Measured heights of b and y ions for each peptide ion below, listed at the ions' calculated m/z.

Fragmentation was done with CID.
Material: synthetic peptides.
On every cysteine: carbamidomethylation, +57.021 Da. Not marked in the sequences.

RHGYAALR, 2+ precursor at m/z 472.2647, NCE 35
(175.119,41) = y(1),
(257.630,6) = b(4)++,
(288.203,15) = y(2),
(293.148,5) = b(5)++,
(294.167,6) = b(2),
(297.174,3) = y(5)++,
(328.667,34) = b(6)++,
(351.189,8) = b(3),
(359.240,42) = y(3),
(385.209,17) = b(7)++,
(394.214,100) = y(7)++,
(430.277,23) = y(4),
(514.252,9) = b(4),
(585.289,13) = b(5),
(593.341,11) = y(5),
(650.362,28) = y(6),
(656.326,27) = b(6),
(769.410,46) = b(7),
(787.421,49) = y(7)

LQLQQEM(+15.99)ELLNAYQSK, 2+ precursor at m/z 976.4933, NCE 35
(355.234,7) = b(3),
(362.203,13) = y(3),
(468.761,1) = y(8)++,
(483.293,7) = b(4),
(525.267,44) = y(4),
(533.282,1) = y(9)++,
(596.304,46) = y(5),
(606.800,1) = y(10)++,
(611.351,7) = b(5),
(710.347,100) = y(6),
(735.351,5) = y(12)++,
(740.394,10) = b(6),
(799.380,13) = y(13)++,
(823.431,63) = y(7),
(855.922,79) = y(14)++,
(887.429,8) = b(7),
(919.951,5) = y(15)++,
(936.515,30) = y(8),
(1016.472,12) = b(8),
(1065.557,22) = y(9),
(1129.556,35) = b(9),
(1212.593,29) = y(10),
(1242.640,50) = b(10),
(1341.635,33) = y(11),
(1356.683,24) = b(11),
(1427.720,34) = b(12),
(1469.694,34) = y(12),
(1590.783,19) = b(13),
(1597.753,12) = y(13),
(1710.837,9) = y(14),
(1718.842,12) = b(14),
(1805.874,3) = b(15)

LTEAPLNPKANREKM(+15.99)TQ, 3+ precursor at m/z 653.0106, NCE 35
(215.139,6) = b(2),
(248.124,1) = y(2),
(262.131,1) = y(4)++,
(344.182,2) = b(3),
(395.159,1) = y(3),
(415.219,5) = b(4),
(497.243,1) = y(8)++,
(512.271,1) = b(5),
(523.254,1) = y(4),
(609.817,5) = y(10)++,
(625.356,6) = b(6),
(666.838,1) = y(11)++,
(723.380,3) = y(12)++,
(739.398,4) = b(7),
(771.906,95) = y(13)++,
(781.936,1) = b(14)++,
(807.425,48) = y(14)++,
(808.398,14) = y(6),
(836.451,1) = b(8),
(855.454,1) = b(15)++,
(871.946,100) = y(15)++,
(905.978,2) = b(16)++,
(922.441,16) = y(7),
(922.470,16) = y(16)++,
(964.546,1) = b(9),
(993.478,1) = y(8),
(1121.573,1) = y(9),
(1149.626,1) = b(11),
(1218.626,1) = y(10),
(1332.669,1) = y(11)

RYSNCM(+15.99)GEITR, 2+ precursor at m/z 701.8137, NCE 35
(276.167,12) = y(2),
(288.161,1) = y(5)++,
(320.172,10) = b(2),
(341.142,7) = b(5)++,
(389.251,96) = y(3),
(407.204,7) = b(3),
(441.694,5) = y(7)++,
(443.171,4) = b(7)++,
(498.716,6) = y(8)++,
(518.293,7) = y(4),
(521.247,10) = b(4),
(542.232,4) = y(9)++,
(564.234,19) = b(9)++,
(575.315,26) = y(5),
(614.758,28) = b(10)++,
(681.277,34) = b(5),
(722.350,7) = y(6),
(828.313,13) = b(6),
(882.381,12) = y(7),
(885.334,12) = b(7),
(996.424,7) = y(8),
(1014.377,100) = b(8),
(1083.456,14) = y(9),
(1127.461,35) = b(9),
(1228.509,53) = b(10),
(1246.519,41) = y(10)

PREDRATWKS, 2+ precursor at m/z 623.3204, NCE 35
(234.145,1) = y(2),
(254.161,2) = b(2),
(327.670,1) = b(5)++,
(363.188,1) = b(6)++,
(374.709,1) = y(6)++,
(383.204,2) = b(3),
(413.712,1) = b(7)++,
(420.224,1) = y(3),
(432.222,1) = y(7)++,
(496.743,1) = y(8)++,
(498.231,11) = b(4),
(506.752,2) = b(8)++,
(521.272,1) = y(4),
(570.799,100) = b(9)++,
(574.794,5) = y(9)++,
(592.309,11) = y(5),
(654.332,1) = b(5),
(725.369,1) = b(6),
(748.410,9) = y(6),
(826.417,1) = b(7),
(863.437,3) = y(7),
(992.480,2) = y(8),
(1012.496,1) = b(8)

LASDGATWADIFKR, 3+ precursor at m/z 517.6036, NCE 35
(175.119,1) = y(1),
(185.128,9) = b(2),
(225.645,1) = y(3)++,
(272.160,1) = b(3),
(282.187,1) = y(4)++,
(303.214,1) = y(2),
(339.700,1) = y(5)++,
(375.219,1) = y(6)++,
(387.187,1) = b(4),
(444.209,2) = b(5),
(450.282,24) = y(3),
(468.259,1) = y(7)++,
(518.782,1) = y(8)++,
(554.301,3) = y(9)++,
(563.366,1) = y(4),
(582.812,14) = y(10)++,
(616.294,1) = b(7),
(640.325,5) = y(11)++,
(678.393,1) = y(5),
(683.841,100) = y(12)++,
(688.846,1) = b(13)++,
(719.360,27) = y(13)++,
(749.430,1) = y(6),
(802.373,1) = b(8),
(873.410,1) = b(9),
(935.510,1) = y(7),
(988.437,1) = b(10),
(1036.557,1) = y(8)

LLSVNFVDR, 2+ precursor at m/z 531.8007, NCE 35
(175.119,2) = y(1),
(227.175,21) = b(2),
(290.146,4) = y(2),
(314.207,4) = b(3),
(325.666,1) = y(5)++,
(375.201,1) = y(6)++,
(389.214,7) = y(3),
(413.276,3) = b(4),
(418.717,4) = y(7)++,
(475.259,4) = y(8)++,
(527.319,1) = b(5),
(536.283,1) = y(4),
(650.326,25) = y(5),
(674.387,1) = b(6),
(749.394,9) = y(6),
(773.456,1) = b(7),
(836.426,100) = y(7),
(888.483,2) = b(8),
(949.510,2) = y(8)

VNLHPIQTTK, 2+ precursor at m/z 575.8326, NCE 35
(214.119,10) = b(2),
(248.160,2) = y(2),
(281.161,1) = b(5)++,
(327.203,4) = b(3),
(337.703,1) = b(6)++,
(344.205,1) = y(6)++,
(349.208,4) = y(3),
(401.732,1) = b(7)++,
(412.735,13) = y(7)++,
(452.256,1) = b(8)++,
(464.262,29) = b(4),
(469.277,9) = y(8)++,
(477.267,3) = y(4),
(526.298,12) = y(9)++,
(561.314,3) = b(5),
(590.351,3) = y(5),
(674.398,3) = b(6),
(687.404,100) = y(6),
(802.457,4) = b(7),
(824.462,24) = y(7),
(903.505,2) = b(8),
(937.547,5) = y(8),
(1004.552,6) = b(9),
(1051.589,1) = y(9)

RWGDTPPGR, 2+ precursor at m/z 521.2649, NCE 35
(175.119,5) = y(1),
(232.140,1) = y(2),
(258.122,1) = b(4)++,
(264.150,1) = y(5)++,
(308.646,1) = b(5)++,
(329.193,3) = y(3),
(343.188,2) = b(2),
(350.175,1) = y(7)++,
(357.172,1) = b(6)++,
(400.209,1) = b(3),
(405.698,1) = b(7)++,
(426.246,12) = y(4),
(443.214,4) = y(8)++,
(515.236,100) = b(4),
(527.294,57) = y(5),
(616.284,13) = b(5),
(642.321,2) = y(6),
(699.342,4) = y(7),
(713.337,1) = b(6),
(810.389,1) = b(7),
(867.411,7) = b(8),
(885.421,11) = y(8)

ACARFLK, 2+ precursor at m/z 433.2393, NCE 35
(147.113,28) = y(1),
(230.110,2) = b(4)++,
(232.075,12) = b(2),
(260.197,9) = y(2),
(282.187,1) = y(4)++,
(303.112,6) = b(3),
(360.187,9) = b(6)++,
(397.721,53) = y(6)++,
(407.265,10) = y(3),
(459.213,7) = b(4),
(563.366,8) = y(4),
(606.282,28) = b(5),
(634.404,54) = y(5),
(719.366,100) = b(6),
(794.434,1) = y(6)

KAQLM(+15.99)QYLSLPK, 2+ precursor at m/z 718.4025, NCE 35
(244.166,48) = y(2),
(328.198,3) = b(3),
(357.250,8) = y(3),
(358.692,2) = b(6)++,
(440.223,1) = b(7)++,
(441.282,6) = b(4),
(444.282,18) = y(4),
(496.765,1) = b(8)++,
(498.265,1) = y(8)++,
(540.281,3) = b(9)++,
(554.807,3) = y(9)++,
(557.366,8) = y(5),
(588.317,4) = b(5),
(596.823,1) = b(10)++,
(618.836,3) = y(10)++,
(645.350,4) = b(11)++,
(654.355,13) = y(11)++,
(720.429,1) = y(6),
(848.488,11) = y(7),
(879.439,7) = b(7),
(992.523,15) = b(8),
(995.523,15) = y(8),
(1079.555,13) = b(9),
(1108.607,13) = y(9),
(1192.639,100) = b(10),
(1236.666,8) = y(10),
(1289.692,1) = b(11),
(1307.703,19) = y(11)

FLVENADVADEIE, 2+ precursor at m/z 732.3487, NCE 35
(261.145,27) = y(2),
(261.160,27) = b(2),
(360.228,13) = b(3),
(390.187,5) = y(3),
(489.271,15) = b(4),
(505.214,32) = y(4),
(576.251,96) = y(5),
(603.314,29) = b(5),
(674.351,49) = b(6),
(675.320,48) = y(6),
(789.378,22) = b(7),
(790.346,34) = y(7),
(861.384,20) = y(8),
(888.446,100) = b(8),
(959.483,52) = b(9),
(975.427,23) = y(9),
(1074.510,18) = b(10),
(1104.469,24) = y(10),
(1203.538,93) = y(11),
(1203.553,93) = b(11),
(1316.622,39) = y(12),
(1316.637,39) = b(12)